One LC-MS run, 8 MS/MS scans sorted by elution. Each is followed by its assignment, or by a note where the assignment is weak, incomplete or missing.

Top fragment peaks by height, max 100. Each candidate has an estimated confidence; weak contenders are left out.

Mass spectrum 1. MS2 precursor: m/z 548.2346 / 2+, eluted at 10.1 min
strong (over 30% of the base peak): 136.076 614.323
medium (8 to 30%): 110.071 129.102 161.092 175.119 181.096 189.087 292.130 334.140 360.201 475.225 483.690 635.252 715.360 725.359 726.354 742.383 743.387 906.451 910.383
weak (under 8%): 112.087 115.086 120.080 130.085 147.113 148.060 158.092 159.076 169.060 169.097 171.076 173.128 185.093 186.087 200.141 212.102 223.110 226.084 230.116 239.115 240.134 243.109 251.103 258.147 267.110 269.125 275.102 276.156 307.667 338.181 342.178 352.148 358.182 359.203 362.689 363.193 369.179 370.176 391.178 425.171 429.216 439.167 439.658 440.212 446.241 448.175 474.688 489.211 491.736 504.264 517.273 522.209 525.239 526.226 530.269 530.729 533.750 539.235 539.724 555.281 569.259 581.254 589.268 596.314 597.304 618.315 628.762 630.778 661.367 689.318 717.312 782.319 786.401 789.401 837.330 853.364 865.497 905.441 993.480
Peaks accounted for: immonium R-NH3 112.087, immonium F 120.080, a(2) 158.092, b(2)-NH3 169.060, y(1) 175.119, b(2) 186.087, b(3)-NH3 226.084, b(3) 243.109, y(3) 360.201, y(4) 475.225, precursor-H2O 2+ 539.235, precursor-NH3 2+ 539.724, y(5) 635.252, y(6) 782.319, y(7) 853.364, y(8) 910.383
Interpretation: GQGAFC[Carbamidomethyl]N[Deamidated]GQR (prob. 0.99)
Modifications: carbamidomethylation on C6 and deamidation on N7
Elemental formula: C43H66N16O16S
Species: Bos taurus

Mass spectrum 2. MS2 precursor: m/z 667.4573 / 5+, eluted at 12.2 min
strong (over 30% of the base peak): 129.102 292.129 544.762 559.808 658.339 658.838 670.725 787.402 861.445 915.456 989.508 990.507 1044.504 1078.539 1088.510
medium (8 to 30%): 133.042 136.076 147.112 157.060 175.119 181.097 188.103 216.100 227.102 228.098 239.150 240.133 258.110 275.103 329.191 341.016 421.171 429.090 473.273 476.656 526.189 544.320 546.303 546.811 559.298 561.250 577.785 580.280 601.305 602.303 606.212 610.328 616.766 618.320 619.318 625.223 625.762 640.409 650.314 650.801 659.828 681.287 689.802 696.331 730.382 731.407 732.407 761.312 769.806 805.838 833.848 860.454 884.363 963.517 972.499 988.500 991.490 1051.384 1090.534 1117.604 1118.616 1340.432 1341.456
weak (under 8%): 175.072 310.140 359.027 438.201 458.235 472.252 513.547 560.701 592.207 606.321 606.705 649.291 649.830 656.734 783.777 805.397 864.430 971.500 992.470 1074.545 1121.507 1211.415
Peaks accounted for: immonium C(cam) 133.042, y(1) 175.119, y(3) 329.191, y(4) 458.235, b(8) 2+ 476.656, y(12) 3+ 513.547, b(9) 2+ 526.189, y(9) 2+ 561.250, b(10) 2+ 606.212, y(10)-H2O 2+ 616.766, y(10) 2+ 625.762, b(11) 2+ 670.725, y(11)-NH3 2+ 681.287, y(11) 2+ 689.802, y(6) 696.331, y(12)-NH3 2+ 761.312, y(12) 2+ 769.806, b(13) 2+ 783.777, y(14) 2+ 833.848, y(15) 2+ 884.363, b(9) 1051.384, y(9) 1121.507, b(10) 1211.415, b(11) 1340.432
Interpretation: C[Pyro-carbamidomethyl]SC[Carbamidomethyl]HGHTEVC[Carbamidomethyl]EPETGAC[Carbamidomethyl]QEC[Carbamidomethyl]QHHTEGPR (prob. 0.65); or something else (prob. 0.35)

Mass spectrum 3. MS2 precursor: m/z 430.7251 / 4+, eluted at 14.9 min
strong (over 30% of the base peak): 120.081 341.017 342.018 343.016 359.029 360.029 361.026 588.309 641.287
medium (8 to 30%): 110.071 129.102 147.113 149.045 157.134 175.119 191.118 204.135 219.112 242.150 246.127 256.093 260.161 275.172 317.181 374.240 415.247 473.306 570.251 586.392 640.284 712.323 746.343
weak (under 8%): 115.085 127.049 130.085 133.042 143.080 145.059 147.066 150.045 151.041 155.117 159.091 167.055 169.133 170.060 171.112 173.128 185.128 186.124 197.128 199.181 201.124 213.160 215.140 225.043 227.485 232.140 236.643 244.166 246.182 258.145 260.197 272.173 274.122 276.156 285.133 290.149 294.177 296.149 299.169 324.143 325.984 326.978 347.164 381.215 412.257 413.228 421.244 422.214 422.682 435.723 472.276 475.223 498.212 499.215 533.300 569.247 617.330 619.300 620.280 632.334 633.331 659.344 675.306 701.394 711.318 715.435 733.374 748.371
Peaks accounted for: nothing assigned
Interpretation: unidentified

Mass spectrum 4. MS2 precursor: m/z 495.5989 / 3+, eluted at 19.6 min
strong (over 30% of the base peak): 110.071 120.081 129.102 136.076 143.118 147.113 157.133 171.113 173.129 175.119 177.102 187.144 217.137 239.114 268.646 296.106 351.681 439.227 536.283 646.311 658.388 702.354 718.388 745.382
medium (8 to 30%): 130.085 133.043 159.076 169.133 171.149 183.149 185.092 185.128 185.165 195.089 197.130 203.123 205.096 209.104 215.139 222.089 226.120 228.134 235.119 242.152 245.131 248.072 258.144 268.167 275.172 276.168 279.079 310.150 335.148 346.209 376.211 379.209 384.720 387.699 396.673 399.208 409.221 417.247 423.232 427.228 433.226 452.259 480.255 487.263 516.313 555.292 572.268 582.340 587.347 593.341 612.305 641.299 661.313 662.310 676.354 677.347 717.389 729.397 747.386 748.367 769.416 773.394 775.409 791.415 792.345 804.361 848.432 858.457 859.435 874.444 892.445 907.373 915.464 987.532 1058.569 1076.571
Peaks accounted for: immonium H 110.071, immonium Y 136.076, a(2) 143.118, b(2) 171.113, y(1) 175.119, y(4) 2+ 268.646, y(2) 276.168, int. THA 310.150, y(6)-H2O 2+ 351.681, y(7)-NH3 2+ 387.699, b(4) 409.221, int. THAL 423.232, y(3) 439.227, a(5) 452.259, b(5) 480.255, y(4) 536.283, b(6) 593.341, y(6)-H2O 702.354, y(7)-H2O 773.394, y(7) 791.415, y(8)-H2O 874.444, y(8) 892.445, y(9)-H2O 987.532, y(10)-H2O 1058.569, y(10) 1076.571
Interpretation: AVTHALTATT[Dehydrated]PYTR (prob. 0.40); or AVTHALTAT[Dehydrated]TPYTR (prob. 0.40); or AVTHALT[Dehydrated]ATTPYTR (prob. 0.05)
Species: Bos taurus

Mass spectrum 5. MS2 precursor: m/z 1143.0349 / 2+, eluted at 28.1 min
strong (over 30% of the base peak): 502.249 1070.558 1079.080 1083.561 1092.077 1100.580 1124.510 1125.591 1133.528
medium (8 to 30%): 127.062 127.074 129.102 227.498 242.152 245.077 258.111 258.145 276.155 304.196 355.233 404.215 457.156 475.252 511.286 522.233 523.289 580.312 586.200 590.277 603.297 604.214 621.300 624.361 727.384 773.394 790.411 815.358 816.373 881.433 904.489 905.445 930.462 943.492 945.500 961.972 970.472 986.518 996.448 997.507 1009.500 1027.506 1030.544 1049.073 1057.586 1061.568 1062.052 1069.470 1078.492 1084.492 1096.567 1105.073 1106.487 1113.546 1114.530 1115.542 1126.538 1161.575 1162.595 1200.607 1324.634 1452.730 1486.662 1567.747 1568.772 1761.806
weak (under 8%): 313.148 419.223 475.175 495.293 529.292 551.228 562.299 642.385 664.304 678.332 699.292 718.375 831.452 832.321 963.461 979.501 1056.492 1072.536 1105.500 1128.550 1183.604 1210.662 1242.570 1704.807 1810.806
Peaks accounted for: y(1)-H2O 129.102, y(2)-H2O 258.145, y(2) 276.155, y(3) 404.215, b(4)-H2O 457.156, b(4) 475.175, y(4) 475.252, b(5)-H2O 586.200, y(5) 590.277, b(5) 604.214, b(6)-H2O 699.292, y(6) 718.375, y(7) 831.452, b(7) 832.321, y(15) 2+ 905.445, y(8) 945.500, b(17)-NH3 2+ 996.448, b(18) 2+ 1069.470, precursor-H2O 2+ 1133.528, y(10) 1161.575, y(11) 1324.634, y(12) 1452.730, y(13) 1567.747
Interpretation: ETEDELDKYSENLKDAQEK via the M+1 peak (prob. 0.99)
Modifications: none
Elemental formula: C95H150N24O41
Species: Bos taurus

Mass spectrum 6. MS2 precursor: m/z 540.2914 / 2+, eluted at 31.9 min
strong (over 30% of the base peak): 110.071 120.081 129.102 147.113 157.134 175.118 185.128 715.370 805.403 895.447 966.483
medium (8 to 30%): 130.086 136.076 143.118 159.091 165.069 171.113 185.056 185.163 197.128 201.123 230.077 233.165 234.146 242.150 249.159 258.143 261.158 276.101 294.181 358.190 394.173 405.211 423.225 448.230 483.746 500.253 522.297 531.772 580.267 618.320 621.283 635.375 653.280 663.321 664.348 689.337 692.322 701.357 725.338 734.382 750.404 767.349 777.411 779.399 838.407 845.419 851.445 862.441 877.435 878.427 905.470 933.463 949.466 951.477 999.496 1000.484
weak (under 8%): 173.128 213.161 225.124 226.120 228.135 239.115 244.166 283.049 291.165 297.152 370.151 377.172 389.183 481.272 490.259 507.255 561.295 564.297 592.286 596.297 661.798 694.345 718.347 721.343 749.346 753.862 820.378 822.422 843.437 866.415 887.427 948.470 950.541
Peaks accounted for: y(1)-H2O 129.102, y(1)-NH3 130.086, y(1) 147.113, a(2) 157.134, b(2) 185.128, b(3) 242.150, y(2)-NH3 258.143, y(8) 2+ 448.230, y(9) 2+ 483.746, precursor-NH3 2+ 531.772, y(5) 596.297, b(6) 621.283, b(7) 692.322, y(6) 725.338, a(8) 777.411, b(8) 805.403, y(8)-H2O 877.435, y(8)-NH3 878.427, y(8) 895.447, a(9) 905.470, b(9) 933.463, y(9)-H2O 948.470, y(9)-NH3 949.466, y(9) 966.483
Interpretation: LAGLEDALQK + a sodium ion in place of a proton (+21.982 Da) (site open) (prob. 0.90)

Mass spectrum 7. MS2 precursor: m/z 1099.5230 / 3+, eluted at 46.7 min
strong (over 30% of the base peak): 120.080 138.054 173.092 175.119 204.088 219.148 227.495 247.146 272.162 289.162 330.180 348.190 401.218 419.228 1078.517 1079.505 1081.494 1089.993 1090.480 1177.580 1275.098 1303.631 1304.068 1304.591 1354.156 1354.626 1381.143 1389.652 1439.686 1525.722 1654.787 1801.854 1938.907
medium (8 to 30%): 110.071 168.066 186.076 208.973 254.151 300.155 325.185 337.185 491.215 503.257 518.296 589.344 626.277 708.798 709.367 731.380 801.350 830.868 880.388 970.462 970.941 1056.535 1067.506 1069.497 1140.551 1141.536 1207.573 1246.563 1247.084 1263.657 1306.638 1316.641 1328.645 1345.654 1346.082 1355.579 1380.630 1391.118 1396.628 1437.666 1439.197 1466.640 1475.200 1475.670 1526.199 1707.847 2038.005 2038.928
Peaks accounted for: immonium H 110.071, immonium F 120.080, y(1) 175.119, a(2) 219.148, b(2) 247.146, int. VTA-H2O 254.151, int. VTA 272.162, b(3)-H2O 330.180, b(3) 348.190, b(4)-H2O 401.218, b(4) 419.228, b(5) 518.296, b(6) 589.344, y(9) 1078.517, y(19) 2+ 1140.551, y(10) 1177.580, y(21) 2+ 1246.563, y(22) 2+ 1275.098, y(23) 2+ 1303.631, y(24) 2+ 1354.156, y(25)-H2O 2+ 1380.630, y(25)-NH3 2+ 1381.143, y(25) 2+ 1389.652, y(26) 2+ 1439.197, y(13) 1525.722, y(14) 1654.787, y(15) 1801.854, y(16) 1938.907, y(17) 2038.005
Interpretation: FVTAVATGGPDNQVHFEGYQVSNQC[Carbamidomethyl]MALVR via the M+1 peak (prob. 0.80); or something else (prob. 0.20)

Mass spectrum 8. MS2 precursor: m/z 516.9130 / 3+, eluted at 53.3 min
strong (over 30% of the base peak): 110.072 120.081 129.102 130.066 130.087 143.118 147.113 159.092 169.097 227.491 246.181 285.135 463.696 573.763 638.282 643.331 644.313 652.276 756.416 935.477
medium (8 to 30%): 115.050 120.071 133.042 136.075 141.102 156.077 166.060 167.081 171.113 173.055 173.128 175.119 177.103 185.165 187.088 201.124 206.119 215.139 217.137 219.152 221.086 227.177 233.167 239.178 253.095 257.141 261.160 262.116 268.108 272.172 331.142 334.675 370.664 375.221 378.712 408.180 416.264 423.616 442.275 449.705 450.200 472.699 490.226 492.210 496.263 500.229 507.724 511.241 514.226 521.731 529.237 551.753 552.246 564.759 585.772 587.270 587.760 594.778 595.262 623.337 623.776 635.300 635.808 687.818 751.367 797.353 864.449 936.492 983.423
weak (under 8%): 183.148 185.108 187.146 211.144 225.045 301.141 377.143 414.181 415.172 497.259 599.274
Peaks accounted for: b(2) 115.050, immonium F 120.081, y(1)-H2O 129.102, y(1)-NH3 130.087, y(1) 147.113, y(2) 246.181, b(3) 262.116, y(3) 375.221, precursor-NH3 3+ 511.241, y(9)-H2O 2+ 529.237, y(10)-H2O 2+ 585.772, y(10) 2+ 594.778, y(5) 623.337, y(11)-H2O 2+ 635.300, y(11)-NH3 2+ 635.808, y(11) 2+ 644.313, b(8) 797.353
Interpretation: GGFVLLDGETFEVK with a calcium ion in place of two protons (+37.947 Da); the site is not settled (prob. 0.90)
Species: Bos taurus

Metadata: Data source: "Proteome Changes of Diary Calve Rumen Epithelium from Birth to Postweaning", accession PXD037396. This sample is of Bos taurus origin. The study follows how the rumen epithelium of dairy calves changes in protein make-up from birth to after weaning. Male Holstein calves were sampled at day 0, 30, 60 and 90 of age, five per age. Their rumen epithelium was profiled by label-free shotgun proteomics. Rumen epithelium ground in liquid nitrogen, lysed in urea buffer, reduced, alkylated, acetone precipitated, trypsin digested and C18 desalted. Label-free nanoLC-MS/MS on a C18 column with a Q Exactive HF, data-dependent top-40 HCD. The sample: strain: Holstein; material: rumen epithelium. Enzyme used for proteolysis: trypsin. MS instrument: Q Exactive HF | fragmentation: HCD.